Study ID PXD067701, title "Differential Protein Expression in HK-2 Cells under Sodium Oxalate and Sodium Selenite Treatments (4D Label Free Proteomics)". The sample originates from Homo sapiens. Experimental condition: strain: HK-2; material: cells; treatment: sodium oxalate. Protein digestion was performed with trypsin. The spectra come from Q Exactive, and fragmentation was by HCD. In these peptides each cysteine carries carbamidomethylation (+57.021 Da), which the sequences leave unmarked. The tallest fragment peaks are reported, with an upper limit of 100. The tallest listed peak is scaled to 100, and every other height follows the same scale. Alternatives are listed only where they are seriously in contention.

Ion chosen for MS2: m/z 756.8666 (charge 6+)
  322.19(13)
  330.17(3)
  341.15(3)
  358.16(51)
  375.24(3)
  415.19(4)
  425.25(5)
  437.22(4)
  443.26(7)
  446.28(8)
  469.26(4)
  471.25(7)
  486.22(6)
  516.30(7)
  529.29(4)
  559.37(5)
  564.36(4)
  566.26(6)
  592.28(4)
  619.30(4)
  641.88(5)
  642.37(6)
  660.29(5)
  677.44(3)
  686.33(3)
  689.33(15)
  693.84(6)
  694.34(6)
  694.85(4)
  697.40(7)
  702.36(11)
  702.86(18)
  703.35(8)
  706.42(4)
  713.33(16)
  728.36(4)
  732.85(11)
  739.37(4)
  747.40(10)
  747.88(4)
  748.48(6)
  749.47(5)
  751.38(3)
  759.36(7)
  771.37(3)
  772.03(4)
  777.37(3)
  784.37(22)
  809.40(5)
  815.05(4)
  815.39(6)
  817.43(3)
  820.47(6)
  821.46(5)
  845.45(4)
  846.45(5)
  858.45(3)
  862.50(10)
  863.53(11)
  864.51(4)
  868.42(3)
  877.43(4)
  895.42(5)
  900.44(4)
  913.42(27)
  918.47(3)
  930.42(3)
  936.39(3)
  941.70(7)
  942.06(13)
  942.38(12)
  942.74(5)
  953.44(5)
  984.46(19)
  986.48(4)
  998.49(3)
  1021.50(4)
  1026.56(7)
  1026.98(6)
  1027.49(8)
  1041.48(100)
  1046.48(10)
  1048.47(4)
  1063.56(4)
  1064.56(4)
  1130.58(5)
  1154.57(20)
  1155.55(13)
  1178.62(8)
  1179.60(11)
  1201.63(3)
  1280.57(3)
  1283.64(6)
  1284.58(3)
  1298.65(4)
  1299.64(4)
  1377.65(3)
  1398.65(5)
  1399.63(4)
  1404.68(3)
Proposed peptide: QWDADKFEHIQTLEGHHQEIWCLAVSPSGDYVVSSSHDK (confidence 90%)
Chemical formula: C200H291N55O65S
Explained intensity: 12%
Source protein: WD repeat-containing protein 3 (WDR3, Q9UNX4)
Measured neutral mass: 4535.156 Da
Annotated peaks:
913.42 y24^3+
689.33 y13^2+
732.85 y14^2+
759.36 y7
486.22 y4
660.29 y6
1398.65 b11
1021.50 y9
815.05 b20^3+
1280.57 y12
930.42 b22^3+
1377.65 y13